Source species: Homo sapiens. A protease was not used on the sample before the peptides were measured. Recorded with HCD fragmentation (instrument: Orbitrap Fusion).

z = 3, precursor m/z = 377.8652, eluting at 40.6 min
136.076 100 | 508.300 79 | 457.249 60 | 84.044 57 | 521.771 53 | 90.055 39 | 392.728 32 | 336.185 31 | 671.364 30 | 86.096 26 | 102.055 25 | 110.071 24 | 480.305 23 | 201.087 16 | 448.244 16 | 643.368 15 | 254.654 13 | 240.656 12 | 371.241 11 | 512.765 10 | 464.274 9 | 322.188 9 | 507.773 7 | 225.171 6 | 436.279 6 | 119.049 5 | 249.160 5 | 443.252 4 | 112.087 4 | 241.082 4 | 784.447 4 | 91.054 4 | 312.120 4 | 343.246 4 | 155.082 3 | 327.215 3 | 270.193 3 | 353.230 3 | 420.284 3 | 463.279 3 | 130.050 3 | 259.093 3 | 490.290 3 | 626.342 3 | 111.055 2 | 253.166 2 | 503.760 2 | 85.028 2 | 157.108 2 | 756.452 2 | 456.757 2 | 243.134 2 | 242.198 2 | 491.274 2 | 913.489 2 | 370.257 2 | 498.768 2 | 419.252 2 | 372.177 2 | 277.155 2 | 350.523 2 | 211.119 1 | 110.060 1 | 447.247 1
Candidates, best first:
1. RLTHYIEEA, probability 0.99
Mass error: +1.5 ppm | Intensity explained: 87% | Backbone bonds with an ion: 7 of 8 | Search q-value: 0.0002 | Protein: DDB1- and CUL4-associated factor 10 (DCAF10, Q5QP82) | Protein positions: 460-468 | Order not fixed by the main ion series: R1-L2
Ion assignments:
90.055 → y1+
270.193 → b2+
371.241 → b3+
508.300 → b4+
254.654 → b4++
671.364 → b5+
336.185 → b5++
784.447 → b6+
392.728 → b6++
913.489 → b7+
457.249 → b7++
521.771 → b8++
201.087 → y2-H2O+
253.166 → b2-NH3+
353.230 → b3-H2O+
490.290 → b4-H2O+
491.274 → b4-NH3+
448.244 → b7-H2O++
512.765 → b8-H2O++
242.198 → a2+
343.246 → a3+
480.305 → a4+
643.368 → a5+
756.452 → a6+
241.082 → int(EE-H2O)
243.134 → int(IE)
249.160 → int(YI-CO)
259.093 → int(EE)
277.155 → int(YI)
372.177 → int(IEE)
84.044 → immonium E-H2O
86.096 → immonium L/I
102.055 → immonium E
110.071 → immonium H
112.087 → immonium R-NH3
136.076 → immonium Y